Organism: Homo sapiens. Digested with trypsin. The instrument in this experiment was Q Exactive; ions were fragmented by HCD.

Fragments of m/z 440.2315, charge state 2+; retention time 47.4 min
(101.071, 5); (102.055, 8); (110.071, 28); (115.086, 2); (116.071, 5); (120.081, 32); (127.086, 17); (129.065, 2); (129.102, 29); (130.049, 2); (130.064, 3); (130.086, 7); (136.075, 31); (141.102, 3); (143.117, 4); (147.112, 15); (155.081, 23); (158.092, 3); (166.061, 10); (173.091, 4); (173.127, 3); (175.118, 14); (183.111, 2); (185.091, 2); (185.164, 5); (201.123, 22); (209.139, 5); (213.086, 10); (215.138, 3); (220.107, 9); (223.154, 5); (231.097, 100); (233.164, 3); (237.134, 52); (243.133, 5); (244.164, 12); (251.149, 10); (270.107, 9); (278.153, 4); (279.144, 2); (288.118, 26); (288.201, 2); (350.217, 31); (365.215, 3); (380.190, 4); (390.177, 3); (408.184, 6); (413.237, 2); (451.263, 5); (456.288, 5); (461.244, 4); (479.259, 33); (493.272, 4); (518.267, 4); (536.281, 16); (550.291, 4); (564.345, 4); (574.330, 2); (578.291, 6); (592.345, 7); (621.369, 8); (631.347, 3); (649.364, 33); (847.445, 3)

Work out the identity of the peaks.
y2 +PD = 231.10, y3 +G = 288.12, b2 +VH = 237.13, b3 +I = 350.22, b4 +E = 479.26, b5 +I = 592.35, b6 +G = 649.36, y2-H2O = 213.09, y3-H2O = 270.11, b4-H2O = 461.24, b5-H2O = 574.33, a2 = 209.14, a4 = 451.26, a5 = 564.35, a6 = 621.37, int. GP-CO = 127.09, int. GP = 155.08, int. IE-CO = 215.14, int. HI-CO = 223.15, int. IE = 243.13, int. HI = 251.15, int. HIE = 380.19, int. IEIG = 413.24, int. HIEI = 493.27, E immonium = 102.06, H immonium = 110.07

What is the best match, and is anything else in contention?
VHIEIGPD (0.98)

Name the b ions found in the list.
b2, b3, b4, b5 and b6.